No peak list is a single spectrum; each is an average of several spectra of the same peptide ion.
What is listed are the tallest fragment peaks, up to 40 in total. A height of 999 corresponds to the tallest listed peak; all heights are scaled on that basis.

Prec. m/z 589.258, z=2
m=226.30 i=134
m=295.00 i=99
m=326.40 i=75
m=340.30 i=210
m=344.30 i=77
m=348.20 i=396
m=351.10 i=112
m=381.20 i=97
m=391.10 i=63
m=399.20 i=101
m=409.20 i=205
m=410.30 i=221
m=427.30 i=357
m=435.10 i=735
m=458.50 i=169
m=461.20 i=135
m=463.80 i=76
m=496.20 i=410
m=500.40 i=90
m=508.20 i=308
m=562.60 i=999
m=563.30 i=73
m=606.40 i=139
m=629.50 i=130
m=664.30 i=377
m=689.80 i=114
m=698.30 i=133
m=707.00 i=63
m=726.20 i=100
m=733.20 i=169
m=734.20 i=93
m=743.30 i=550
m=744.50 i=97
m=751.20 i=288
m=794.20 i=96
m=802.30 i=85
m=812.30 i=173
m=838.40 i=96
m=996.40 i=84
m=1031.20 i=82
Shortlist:
* Q[Gln->pyro-Glu]NNSSQTSSNK, probability 99%
Modified residues: cyclisation to pyroglutamate on Q1 | Chemical formula: C44H72N16O22 | Species: Schizosaccharomyces pombe
Annotation: [(226.30, "b2"), (340.30, "b3"), (348.20, "y3"), (399.20, "a4"), (409.20, "b4-H2O"), (410.30, "b4-NH3"), (427.30, "b4"), (435.10, "y4"), (496.20, "b5-H2O"), (664.30, "y6"), (726.20, "b7-NH3"), (743.30, "b7"), (751.20, "y7"), (802.30, "a8"), (812.30, "b8-H2O"), (838.40, "y8"), (1031.20, "b10")]

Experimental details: The analysed material came from Schizosaccharomyces pombe. Peptides were fragmented with CID. Fragment m/z values are accurate only to about 0.5.